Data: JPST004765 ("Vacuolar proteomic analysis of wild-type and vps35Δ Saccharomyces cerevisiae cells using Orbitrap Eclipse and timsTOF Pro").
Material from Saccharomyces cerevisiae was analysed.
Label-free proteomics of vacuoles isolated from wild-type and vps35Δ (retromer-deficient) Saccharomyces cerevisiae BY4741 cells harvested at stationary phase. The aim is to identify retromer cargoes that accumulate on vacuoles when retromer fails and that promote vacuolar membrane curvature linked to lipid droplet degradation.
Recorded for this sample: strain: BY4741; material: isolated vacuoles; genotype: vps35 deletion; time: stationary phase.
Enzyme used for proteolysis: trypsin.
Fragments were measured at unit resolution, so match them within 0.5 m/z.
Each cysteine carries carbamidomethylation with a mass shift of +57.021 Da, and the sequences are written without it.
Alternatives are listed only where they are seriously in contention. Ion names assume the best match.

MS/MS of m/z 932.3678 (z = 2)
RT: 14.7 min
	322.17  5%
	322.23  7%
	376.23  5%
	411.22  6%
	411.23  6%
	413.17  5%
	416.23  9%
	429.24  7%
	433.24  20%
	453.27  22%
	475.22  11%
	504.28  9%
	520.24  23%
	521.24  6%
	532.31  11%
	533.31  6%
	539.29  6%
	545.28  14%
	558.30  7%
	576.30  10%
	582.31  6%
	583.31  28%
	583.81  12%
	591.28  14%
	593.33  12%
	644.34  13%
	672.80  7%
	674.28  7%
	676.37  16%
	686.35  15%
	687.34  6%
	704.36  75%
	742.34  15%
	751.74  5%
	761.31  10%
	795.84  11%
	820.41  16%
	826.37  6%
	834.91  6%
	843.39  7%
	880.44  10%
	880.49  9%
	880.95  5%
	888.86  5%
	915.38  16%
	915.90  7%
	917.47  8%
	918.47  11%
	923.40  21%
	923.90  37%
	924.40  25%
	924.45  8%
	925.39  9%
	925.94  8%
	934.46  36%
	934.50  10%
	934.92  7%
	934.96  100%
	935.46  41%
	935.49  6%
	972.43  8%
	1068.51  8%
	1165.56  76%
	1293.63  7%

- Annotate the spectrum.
  322.23 -> y2, 453.27 -> y3, 520.24 -> b4, 521.24 -> b4+i, 582.31 -> y4, 644.34 -> y10^2, 672.80 -> y11^2, 674.28 -> b6-17, 742.34 -> y5, 761.31 -> b7-17, 826.37 -> y6-17, 843.39 -> y6, 923.40 -> parent-18^2, 972.43 -> y7, 1068.51 -> y8-18

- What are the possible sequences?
  QEDFGNSNETCEMFR (confidence 0.99)

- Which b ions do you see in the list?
  b4.

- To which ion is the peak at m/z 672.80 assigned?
  m/z 672.80 is due to y11^2, that is, the last 11 residues (GNSNETCEMFR), charge 2+.

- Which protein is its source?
  Syntaxin UFE1 (UFE1, P41834), residues 34 to 48.